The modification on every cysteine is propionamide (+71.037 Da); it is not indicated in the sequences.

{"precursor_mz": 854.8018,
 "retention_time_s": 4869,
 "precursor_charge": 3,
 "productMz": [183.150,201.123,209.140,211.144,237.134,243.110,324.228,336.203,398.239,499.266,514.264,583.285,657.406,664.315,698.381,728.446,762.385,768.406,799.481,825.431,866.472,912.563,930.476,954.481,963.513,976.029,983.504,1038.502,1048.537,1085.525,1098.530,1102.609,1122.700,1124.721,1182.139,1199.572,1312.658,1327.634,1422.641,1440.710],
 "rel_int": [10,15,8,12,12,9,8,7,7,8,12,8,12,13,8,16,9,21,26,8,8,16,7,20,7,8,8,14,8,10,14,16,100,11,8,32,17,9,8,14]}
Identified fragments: int. LP-CO 183.150, a2 209.140, int. LP 211.144, b2 237.134, int. NQ 243.110, int. LPL 324.228, b3 336.203, b4 499.266, y5 657.406, b11++ 664.315, y6 728.446, b7 768.406, y7 799.481, y8 912.563, b8 954.481, b9 1085.525, y10 1122.700, b10 1199.572, b11 1327.634, b12 1440.710
Ranking: {"HVVYPTAWMNQLPLLAAIQIQR": 0.99}
Mods: none; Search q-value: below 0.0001; Protein: Biotinidase (BTD, A6QQ07); Position in protein: 247-268; Measured neutral mass: 2561.384 Da; Order not shown by the fragments: H1-V2, P5-A7, P13-L14, I18-R22
Looks chimeric with: IGVQLTDSAYVVASMR (2+), giving b4 398.239, y7 825.431, y9 983.504, b10 1048.537, y10 1098.530, y12 1312.658

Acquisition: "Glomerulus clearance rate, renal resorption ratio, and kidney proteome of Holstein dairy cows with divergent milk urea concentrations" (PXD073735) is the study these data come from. The sample comes from Bos taurus. Sample details: strain: German Holstein; material: kidney cortex and medulla; medium: total mixed ration, 15% crude protein. Protease: trypsin. Spectra were acquired on Q Exactive HF.